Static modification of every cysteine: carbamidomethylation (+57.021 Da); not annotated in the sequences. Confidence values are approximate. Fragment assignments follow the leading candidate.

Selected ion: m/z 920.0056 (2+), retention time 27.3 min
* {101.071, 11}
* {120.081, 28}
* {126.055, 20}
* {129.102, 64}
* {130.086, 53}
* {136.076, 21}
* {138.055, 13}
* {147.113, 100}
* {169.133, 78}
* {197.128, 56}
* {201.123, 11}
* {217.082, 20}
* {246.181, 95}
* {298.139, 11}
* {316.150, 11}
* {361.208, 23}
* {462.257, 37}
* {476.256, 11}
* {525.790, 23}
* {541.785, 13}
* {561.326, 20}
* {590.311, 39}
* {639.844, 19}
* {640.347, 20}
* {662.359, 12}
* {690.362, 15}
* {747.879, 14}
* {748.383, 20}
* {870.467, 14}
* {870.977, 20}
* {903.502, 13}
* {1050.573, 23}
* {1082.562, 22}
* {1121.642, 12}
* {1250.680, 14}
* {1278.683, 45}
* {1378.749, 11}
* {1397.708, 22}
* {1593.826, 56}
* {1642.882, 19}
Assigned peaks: 101.07 [imm(Q)], 120.08 [imm(F)], 129.10 [y1-H2O], 130.09 [y1-NH3], 147.11 [y1], 169.13 [a2], 197.13 [b2], 201.12 [VT internal], 217.08 [TD internal], 246.18 [y2], 298.14 [VTD-H2O internal], 316.15 [VTD internal], 361.21 [y3], 462.26 [y4], 525.79 [b9^2+], 561.33 [y5], 639.84 [b11^2+], 640.35 [b11^2+ 13C], 662.36 [b6], 690.36 [y6], 870.47 [y15^2+], 903.50 [b8], 1050.57 [b9], 1250.68 [a11], 1278.68 [b11], 1593.83 [b14], 1642.88 [y14]
Best candidate: VPPPRDLQFVEVTDVK
Confidence in the match: 99%
Mods: none
Formula: C84H135N21O25
Backbone bonds with an ion: 11 of 15
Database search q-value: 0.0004
Taxon: Equus caballus
Measured neutral mass: 1837.997 Da
Residues whose order the peaks leave open: P3-D6, L7-Q8

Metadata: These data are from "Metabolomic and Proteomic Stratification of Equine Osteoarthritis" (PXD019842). The sample comes from Equus caballus. Conditions of this sample: material: synovial fluid; extract: ProteoMiner depleted. Proteins were proteolysed with trypsin. Instrument of acquisition: Q Exactive.